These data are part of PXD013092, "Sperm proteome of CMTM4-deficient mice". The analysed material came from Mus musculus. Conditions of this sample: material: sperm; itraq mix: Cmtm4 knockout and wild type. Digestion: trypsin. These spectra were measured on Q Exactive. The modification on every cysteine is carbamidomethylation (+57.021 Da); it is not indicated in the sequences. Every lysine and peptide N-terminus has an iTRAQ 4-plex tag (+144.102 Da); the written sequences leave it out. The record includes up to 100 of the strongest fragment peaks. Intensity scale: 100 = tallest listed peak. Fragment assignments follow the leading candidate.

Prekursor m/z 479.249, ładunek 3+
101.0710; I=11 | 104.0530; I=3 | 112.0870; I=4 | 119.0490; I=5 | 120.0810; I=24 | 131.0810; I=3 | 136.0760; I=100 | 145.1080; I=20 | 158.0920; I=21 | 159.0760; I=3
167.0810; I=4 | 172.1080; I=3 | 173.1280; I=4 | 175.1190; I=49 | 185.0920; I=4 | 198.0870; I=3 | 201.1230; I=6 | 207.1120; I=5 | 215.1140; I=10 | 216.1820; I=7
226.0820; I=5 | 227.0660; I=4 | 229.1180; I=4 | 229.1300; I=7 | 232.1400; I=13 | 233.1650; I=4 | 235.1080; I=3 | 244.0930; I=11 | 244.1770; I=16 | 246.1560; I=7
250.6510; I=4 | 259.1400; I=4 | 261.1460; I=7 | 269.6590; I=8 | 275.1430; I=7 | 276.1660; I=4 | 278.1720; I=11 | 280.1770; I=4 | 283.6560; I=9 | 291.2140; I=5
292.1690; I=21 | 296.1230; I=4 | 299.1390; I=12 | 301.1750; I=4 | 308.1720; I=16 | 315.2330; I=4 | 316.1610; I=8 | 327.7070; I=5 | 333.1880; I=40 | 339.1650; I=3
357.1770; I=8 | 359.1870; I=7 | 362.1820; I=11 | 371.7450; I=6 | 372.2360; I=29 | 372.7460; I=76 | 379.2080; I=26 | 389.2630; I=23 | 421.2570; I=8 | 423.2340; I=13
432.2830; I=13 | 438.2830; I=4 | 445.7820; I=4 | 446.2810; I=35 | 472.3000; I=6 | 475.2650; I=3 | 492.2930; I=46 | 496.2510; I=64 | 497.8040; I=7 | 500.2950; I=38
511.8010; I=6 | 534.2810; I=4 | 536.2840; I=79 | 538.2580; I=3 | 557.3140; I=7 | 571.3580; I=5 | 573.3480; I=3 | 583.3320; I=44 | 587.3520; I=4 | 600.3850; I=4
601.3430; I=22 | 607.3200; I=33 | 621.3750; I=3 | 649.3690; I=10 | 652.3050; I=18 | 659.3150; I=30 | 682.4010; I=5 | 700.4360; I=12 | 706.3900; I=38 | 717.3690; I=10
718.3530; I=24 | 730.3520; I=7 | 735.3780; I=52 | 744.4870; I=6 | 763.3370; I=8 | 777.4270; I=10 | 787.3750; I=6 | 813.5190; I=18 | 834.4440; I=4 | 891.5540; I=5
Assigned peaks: 175.12 = y1 +R; 246.16 = y2 +A; 333.19 = y3 +S; 496.25 = y4 +Y; 659.32 = y5 +Y; 730.35 = y6 +A; 787.38 = y7 +G; 339.17 = y9+++ +DL; 308.17 = b1 +Y; 421.26 = b2 +L; 536.28 = b3 +D; 649.37 = b4 +L; 706.39 = b5 +G; 777.43 = b6 +A; 158.09 = y1-NH3; 229.13 = y2-NH3; 316.16 = y3-NH3; 280.18 = a1; 621.38 = a4; 357.18 = internal DLGA; 112.09 = Imm-R-NH3; 136.08 = Imm-Y; 145.11 = cleaved tag
Sequences that fit:
1. YLDLGAYYSAR [high]
Mods: only the fixed ones
Explained intensity: 37%
Protein: NADH dehydrogenase [ubiquinone] 1 beta subcomplex subunit 10 (Ndufb10, Q9DCS9)
Residues: 143-153
Taxon: Mus musculus
Precursor neutral mass: 1434.725 Da
Stretches of unproven order: none